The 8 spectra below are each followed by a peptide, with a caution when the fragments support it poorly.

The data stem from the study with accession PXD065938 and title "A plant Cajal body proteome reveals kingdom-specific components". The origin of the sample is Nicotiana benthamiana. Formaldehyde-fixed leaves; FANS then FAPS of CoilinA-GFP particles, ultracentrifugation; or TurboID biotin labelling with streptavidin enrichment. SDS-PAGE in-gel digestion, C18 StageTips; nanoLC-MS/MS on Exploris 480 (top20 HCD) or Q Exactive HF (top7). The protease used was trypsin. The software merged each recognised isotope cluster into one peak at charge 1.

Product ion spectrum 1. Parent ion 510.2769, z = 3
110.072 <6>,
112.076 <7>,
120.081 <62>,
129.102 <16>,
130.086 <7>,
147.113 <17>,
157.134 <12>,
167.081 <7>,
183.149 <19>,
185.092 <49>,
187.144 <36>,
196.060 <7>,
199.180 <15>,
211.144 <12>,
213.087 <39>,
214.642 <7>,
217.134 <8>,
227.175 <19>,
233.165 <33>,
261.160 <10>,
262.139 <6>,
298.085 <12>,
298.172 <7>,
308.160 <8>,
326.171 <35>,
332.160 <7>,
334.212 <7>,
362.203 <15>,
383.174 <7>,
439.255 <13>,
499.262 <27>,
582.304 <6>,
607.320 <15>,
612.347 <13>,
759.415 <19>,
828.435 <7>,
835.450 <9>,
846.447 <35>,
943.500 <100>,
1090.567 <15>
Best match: (+26)-DALLFPSFIHSQK
Reliability: more likely than not
What each peak is: immonium H = 110.07 | immonium F = 120.08 | y1-H2O = 129.10 | y1-NH3 = 130.09 | y1 = 147.11 | a2 = 185.09 | LL-CO internal = 199.18 | b2 = 213.09 | LL internal = 227.18 | LF-CO internal = 233.17 | LF internal = 261.16 | a3 = 298.17 | b3-H2O = 308.16 | b3 = 326.17 | FPS internal = 332.16 | y3 = 362.20 | b4 = 439.26 | y4 = 499.26 | PSFIH internal = 582.30 | y5 = 612.35 | y6 = 759.42 | y7-H2O = 828.44 | y7 = 846.45 | y8 = 943.50 | y9 = 1090.57

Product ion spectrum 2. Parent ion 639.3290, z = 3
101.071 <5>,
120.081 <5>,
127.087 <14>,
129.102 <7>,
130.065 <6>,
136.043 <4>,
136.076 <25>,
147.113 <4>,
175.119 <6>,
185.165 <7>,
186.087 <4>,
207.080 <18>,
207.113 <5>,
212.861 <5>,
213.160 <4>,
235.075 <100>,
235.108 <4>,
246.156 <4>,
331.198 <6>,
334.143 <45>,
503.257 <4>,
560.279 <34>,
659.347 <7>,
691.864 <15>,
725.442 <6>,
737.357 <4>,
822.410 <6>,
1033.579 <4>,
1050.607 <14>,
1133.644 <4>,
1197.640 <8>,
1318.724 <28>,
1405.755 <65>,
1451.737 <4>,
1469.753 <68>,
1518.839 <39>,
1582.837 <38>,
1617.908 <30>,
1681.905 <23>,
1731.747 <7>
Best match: AM(diox)VLSGQM(ox)PVESLPRPR
Reliability: highly likely
What each peak is: immonium Q = 101.07 | y1 = 175.12 | VL-CO internal = 185.17 | GQ internal = 186.09 | a2 = 207.08 | VL internal = 213.16 | b2 = 235.08 | b3 = 334.14 | y12++ = 691.86 | y6 = 725.44 | y9-NH3 = 1033.58 | y9 = 1050.61 | y10-CH4SO = 1133.64 | y10 = 1197.64 | y12-CH4SO = 1318.72 | y13-CH4SO = 1405.76 | y13-H2O = 1451.74 | y13 = 1469.75 | y14-CH4SO = 1518.84 | y14 = 1582.84 | y15-CH4SO = 1617.91 | y15 = 1681.91

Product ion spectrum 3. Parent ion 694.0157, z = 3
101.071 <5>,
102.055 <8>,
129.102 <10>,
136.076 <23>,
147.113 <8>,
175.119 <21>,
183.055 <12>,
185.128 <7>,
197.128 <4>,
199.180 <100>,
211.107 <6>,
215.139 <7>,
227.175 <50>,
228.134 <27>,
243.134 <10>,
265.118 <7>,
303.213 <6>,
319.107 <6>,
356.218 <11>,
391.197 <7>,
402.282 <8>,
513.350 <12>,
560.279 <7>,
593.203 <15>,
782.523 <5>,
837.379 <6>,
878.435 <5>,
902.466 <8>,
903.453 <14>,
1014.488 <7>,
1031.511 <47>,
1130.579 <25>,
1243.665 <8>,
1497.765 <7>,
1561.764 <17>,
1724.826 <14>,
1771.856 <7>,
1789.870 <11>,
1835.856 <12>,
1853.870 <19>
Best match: LLEYGNM(ox)LVQEQEN(deam)VKR
Reliability: about even
Next best: LLEYGNM(ox)LVQEQ(deam)ENVKR (less likely)
The site of the modification is ambiguous.
What each peak is under the best match: immonium Q = 101.07 | immonium E = 102.06 | immonium Y = 136.08 | y1 = 175.12 | a2 = 199.18 | LE-CO internal = 215.14 | b2 = 227.18 | VQ internal = 228.13 | LE internal = 243.13 | y2 = 303.21 | GNM(ox) internal = 319.11 | b3 = 356.22 | y3 = 402.28 | b7 = 837.38 | y7 = 903.45 | y8-NH3 = 1014.49 | y8 = 1031.51 | y9 = 1130.58 | y10 = 1243.67 | y13-CH4SO = 1497.77 | y13 = 1561.76 | y14 = 1724.83 | y15-CH4SO = 1789.87 | y15-H2O = 1835.86 | y15 = 1853.87

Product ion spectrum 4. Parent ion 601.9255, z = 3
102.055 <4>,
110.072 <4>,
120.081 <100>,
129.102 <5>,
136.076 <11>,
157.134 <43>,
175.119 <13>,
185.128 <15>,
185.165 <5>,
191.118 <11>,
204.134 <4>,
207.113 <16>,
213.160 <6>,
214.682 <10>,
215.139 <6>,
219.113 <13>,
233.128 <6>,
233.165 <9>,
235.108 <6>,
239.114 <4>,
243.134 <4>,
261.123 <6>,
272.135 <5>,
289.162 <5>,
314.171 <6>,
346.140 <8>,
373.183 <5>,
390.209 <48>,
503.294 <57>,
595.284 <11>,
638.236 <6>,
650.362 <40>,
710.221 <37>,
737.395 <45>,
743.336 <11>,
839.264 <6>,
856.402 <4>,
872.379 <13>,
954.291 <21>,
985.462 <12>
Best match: AIELDDEDISFITNR with an iron(III) ion in place of three protons (+52.911 Da) (unlocalised)
Reliability: highly likely
What each peak is: immonium E = 102.06 | immonium F = 120.08 | a2 = 157.13 | y1 = 175.12 | b2 = 185.13 | SF-CO internal = 207.11 | IT internal = 215.14 | SF internal = 235.11 | IE internal = 243.13 | y2-NH3 = 272.14 | y2 = 289.16 | b3 = 314.17 | y3-NH3 = 373.18 | y3 = 390.21 | y4 = 503.29 | y5 = 650.36 | b6 = 710.22 | y6 = 737.40 | b7 = 839.26 | b8 = 954.29

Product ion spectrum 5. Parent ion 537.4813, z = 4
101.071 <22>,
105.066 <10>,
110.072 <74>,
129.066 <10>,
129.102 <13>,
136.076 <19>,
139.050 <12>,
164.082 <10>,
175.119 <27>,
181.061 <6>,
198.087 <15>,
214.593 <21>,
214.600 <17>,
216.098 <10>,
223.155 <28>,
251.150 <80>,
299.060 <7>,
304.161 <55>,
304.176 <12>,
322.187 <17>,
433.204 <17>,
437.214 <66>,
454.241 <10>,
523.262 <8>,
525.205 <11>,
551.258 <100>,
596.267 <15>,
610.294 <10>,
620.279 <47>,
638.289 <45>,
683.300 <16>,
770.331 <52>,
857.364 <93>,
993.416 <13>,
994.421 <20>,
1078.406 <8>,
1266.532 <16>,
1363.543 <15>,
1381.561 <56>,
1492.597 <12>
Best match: HLADNSQN(deam)GTNHSSSYEER
Reliability: more likely than not
Next best: HLADNSQNGTN(deam)HSSSYEER (less likely)
What each peak is under the best match: immonium Q = 101.07 | immonium H = 110.07 | immonium Y = 136.08 | y1 = 175.12 | SQ-H2O internal = 198.09 | SQ internal = 216.10 | a2 = 223.16 | b2 = 251.15 | y2 = 304.16 | b3-H2O = 304.18 | b3 = 322.19 | y3 = 433.20 | b4 = 437.21 | a5 = 523.26 | b5 = 551.26 | y4 = 596.27 | a6 = 610.29 | b6-H2O = 620.28 | b6 = 638.29 | y5 = 683.30 | y6 = 770.33 | y7 = 857.36 | y8 = 994.42 | y11 = 1266.53 | y12-H2O = 1363.54 | y12 = 1381.56 | y13-NH3 = 1492.60

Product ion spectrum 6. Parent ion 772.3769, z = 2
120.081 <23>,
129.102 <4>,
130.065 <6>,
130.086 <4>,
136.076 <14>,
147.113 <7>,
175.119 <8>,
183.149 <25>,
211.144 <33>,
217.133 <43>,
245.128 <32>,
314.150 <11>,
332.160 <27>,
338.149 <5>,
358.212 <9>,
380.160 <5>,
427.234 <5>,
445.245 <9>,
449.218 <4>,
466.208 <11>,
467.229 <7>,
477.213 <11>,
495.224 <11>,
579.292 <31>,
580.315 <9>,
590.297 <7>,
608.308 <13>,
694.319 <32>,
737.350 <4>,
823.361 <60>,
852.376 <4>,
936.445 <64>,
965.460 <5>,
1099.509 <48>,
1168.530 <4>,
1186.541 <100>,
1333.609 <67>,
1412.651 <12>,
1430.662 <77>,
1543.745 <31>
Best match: IPFSYLEDIQM(diox)R
Reliability: highly likely
What each peak is: immonium F = 120.08 | immonium Y = 136.08 | y1 = 175.12 | a2 = 183.15 | b2 = 211.14 | PF-CO internal = 217.13 | PF internal = 245.13 | PFS-H2O internal = 314.15 | PFS internal = 332.16 | y2 = 338.15 | b3 = 358.21 | b4-H2O = 427.23 | b4 = 445.25 | y3 = 466.21 | PFSY internal = 495.22 | y4 = 579.29 | a5 = 580.32 | b5-H2O = 590.30 | b5 = 608.31 | y5 = 694.32 | PFSYLE internal = 737.35 | y6 = 823.36 | y7 = 936.45 | b8 = 965.46 | y8 = 1099.51 | y9-H2O = 1168.53 | y9 = 1186.54 | y10 = 1333.61 | y11-H2O = 1412.65 | y11 = 1430.66 | parent = 1543.75

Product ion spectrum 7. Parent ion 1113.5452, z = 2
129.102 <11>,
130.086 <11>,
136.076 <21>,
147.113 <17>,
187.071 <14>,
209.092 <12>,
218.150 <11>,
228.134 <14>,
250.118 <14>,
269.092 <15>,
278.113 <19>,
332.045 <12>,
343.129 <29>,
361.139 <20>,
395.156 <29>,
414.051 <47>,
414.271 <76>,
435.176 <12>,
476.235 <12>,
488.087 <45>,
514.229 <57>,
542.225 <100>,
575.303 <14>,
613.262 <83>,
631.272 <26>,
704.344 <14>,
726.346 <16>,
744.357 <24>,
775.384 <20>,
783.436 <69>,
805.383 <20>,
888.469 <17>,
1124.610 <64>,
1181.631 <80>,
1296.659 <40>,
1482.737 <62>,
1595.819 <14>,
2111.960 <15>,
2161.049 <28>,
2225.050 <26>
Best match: EPEGFAIWN(deam)GPPFPSGQPGIK
Reliability: highly likely
What each peak is: y1-H2O = 129.10 | y1-NH3 = 130.09 | y1 = 147.11 | EG internal = 187.07 | b2-H2O = 209.09 | b4-H2O = 395.16 | y4 = 414.27 | b5-H2O = 542.23 | b6-H2O = 613.26 | b6 = 631.27 | b7-H2O = 726.35 | b7 = 744.36 | y8 = 783.44 | y11 = 1124.61 | y12 = 1181.63 | y13 = 1296.66 | y14 = 1482.74 | y15 = 1595.82

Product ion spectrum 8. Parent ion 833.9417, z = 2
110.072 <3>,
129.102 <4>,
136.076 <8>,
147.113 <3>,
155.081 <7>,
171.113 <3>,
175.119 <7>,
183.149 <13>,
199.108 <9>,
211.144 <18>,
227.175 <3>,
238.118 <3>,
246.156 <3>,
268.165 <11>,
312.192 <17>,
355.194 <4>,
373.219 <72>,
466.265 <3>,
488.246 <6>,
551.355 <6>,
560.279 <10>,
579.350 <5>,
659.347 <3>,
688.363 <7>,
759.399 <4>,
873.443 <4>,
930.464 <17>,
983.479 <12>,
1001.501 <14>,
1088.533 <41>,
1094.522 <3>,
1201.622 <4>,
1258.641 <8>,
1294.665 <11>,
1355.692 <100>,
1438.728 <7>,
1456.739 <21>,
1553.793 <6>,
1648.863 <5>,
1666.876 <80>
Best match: not identified